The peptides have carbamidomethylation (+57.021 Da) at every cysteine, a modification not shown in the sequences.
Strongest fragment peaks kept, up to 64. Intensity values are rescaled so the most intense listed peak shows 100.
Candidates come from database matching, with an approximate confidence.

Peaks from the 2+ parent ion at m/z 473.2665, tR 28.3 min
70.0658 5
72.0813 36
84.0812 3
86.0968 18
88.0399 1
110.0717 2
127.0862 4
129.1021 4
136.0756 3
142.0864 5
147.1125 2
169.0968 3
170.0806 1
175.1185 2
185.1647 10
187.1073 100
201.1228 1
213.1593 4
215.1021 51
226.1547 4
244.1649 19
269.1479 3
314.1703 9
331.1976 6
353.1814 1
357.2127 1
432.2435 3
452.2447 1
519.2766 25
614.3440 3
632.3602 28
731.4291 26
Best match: DVVLSTSPK
P(correct): 99%
Also possible: -
Mods: none
Formula: C41H72N10O15
Theoretical neutral mass: 944.5179 Da
Error: +0.6 ppm
Backbone bonds with an ion: 7 of 8
Protein's organism: Homo sapiens
Measured neutral mass: 944.518 Da
Fragment assignments: 147.1125 -> y1, 244.1649 -> y2, 331.1976 -> y3, 432.2435 -> y4, 519.2766 -> y5, 632.3602 -> y6, 731.4291 -> y7, 215.1021 -> b2, 314.1703 -> b3, 129.1021 -> y1-H2O, 226.1547 -> y2-H2O, 614.3440 -> y6-H2O, 357.2127 -> y7-H2O++, 88.0399 -> a1, 187.1073 -> a2, 185.1647 -> int VL-CO, 201.1228 -> int LS, 213.1593 -> int VL, 70.0658 -> imm(P), 72.0813 -> imm(V), 84.0812 -> imm(K-NH3), 86.0968 -> imm(L/I)

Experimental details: The biological material was derived from Homo sapiens. Sample conditions: method: label-free. Digested with trypsin. Fragmented using HCD.